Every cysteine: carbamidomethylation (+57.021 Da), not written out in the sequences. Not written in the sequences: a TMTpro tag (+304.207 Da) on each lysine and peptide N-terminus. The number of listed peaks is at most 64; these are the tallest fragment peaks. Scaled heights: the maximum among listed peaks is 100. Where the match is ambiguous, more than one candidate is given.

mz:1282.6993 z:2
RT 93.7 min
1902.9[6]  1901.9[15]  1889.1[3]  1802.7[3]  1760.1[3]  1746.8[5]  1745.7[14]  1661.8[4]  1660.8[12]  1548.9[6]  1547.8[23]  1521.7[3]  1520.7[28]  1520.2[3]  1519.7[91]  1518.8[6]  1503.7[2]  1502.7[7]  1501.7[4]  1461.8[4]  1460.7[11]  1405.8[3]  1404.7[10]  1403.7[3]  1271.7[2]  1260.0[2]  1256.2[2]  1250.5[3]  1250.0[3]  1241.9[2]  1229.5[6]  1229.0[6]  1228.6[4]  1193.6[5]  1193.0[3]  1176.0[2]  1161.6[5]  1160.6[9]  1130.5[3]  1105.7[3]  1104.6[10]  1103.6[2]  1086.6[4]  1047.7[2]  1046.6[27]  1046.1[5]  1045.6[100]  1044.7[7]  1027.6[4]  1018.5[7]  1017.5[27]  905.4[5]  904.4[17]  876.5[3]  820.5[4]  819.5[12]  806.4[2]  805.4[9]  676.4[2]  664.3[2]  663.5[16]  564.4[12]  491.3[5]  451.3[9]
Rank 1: WGQEVISGNEDPEGVVLK
Confidence: very high, 99%
Mods: only the fixed ones; Calculated monoisotopic mass: 2563.3779 Da; Error: +2.4 ppm; Observed mass: 2563.384 Da
What each peak is: y1 (451.3), b1 (491.3), y2 (564.4), y3 (663.5), y3 M+1 (664.3), b3 (676.4), b4 (805.4), b4 M+1 (806.4), y5 (819.5), y5 M+1 (820.5), a5 (876.5), b5 (904.4), b5 M+1 (905.4), b6 (1017.5), b6 M+1 (1018.5), y7-18 (1027.6), y7 (1045.6), b7-18 (1086.6), b7 (1104.6), b7 M+1 (1105.7), y8 (1160.6), b8 (1161.6), y9-18 (1271.7), y10 (1403.7), b10 (1404.7), b10 M+1 (1405.8), y11 (1460.7), y11 M+1 (1461.8), b11-18 (1501.7), b11-17 (1502.7), b11-17 M+1 (1503.7), b11 (1519.7), y12 (1547.8), y12 M+1 (1548.9), y13 (1660.8), y13 M+1 (1661.8), b13 (1745.7), b13 M+1 (1746.8), b14 (1802.7), y15 (1889.1), b15 (1901.9), b15 M+1 (1902.9)

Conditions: Organism: Macaca mulatta. Proteins were subjected to digestion with trypsin. The measurements were made on Orbitrap Fusion. Low-resolution MS/MS; allow 0.5 m/z on fragment masses.